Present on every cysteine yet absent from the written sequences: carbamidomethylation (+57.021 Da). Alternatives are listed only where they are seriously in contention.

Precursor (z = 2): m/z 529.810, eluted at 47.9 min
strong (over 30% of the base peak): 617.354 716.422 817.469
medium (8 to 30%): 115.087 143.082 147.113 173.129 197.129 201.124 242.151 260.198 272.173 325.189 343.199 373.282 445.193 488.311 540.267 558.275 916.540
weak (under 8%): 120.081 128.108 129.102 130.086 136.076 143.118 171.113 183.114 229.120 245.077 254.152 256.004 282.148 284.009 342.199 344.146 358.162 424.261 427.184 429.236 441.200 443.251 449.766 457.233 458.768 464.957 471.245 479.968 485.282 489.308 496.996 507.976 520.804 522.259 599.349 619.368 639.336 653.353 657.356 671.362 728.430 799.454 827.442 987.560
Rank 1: AAVTVEDLIK, probability 99%
PTMs: none | Theoretical neutral mass: 1057.6019 Da | Precursor neutral mass: 1057.605 Da
Marked peaks: y(7)+ (817.469); y(6)+ (716.422); y(5)+ (617.354); b(2)+ (143.082); y(8)+ (916.540); internal-VT (201.124); a(2)+ (115.087); internal-VT-CO (173.129); b(3)+ (242.151); y(4)+ (488.311); b(4)+ (343.199); b(4)-H2O+ (325.189); internal-TVED (445.193); y(3)+ (373.282); y(2)+ (260.198); y(1)+ (147.113); internal-EDL (358.162); internal-AV-CO (143.118); internal-VED (344.146); y(8)-H2O++ (449.766); y(1)-H2O+ (129.102); y(8)++ (458.768); y(1)-NH3+ (130.086); internal-VTVE (429.236); internal-VEDL (457.233); internal-VT-H2O (183.114); internal-AV (171.113); internal-ED (245.077); y(9)-H2O++ (485.282); internal-VE (229.120); y(7)-H2O+ (799.454); internal-EDLI (471.245); p-H2O++ (520.804); b(5)-H2O+ (424.261)

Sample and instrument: The sample originates from Homo sapiens. Which fragmentation method? HCD.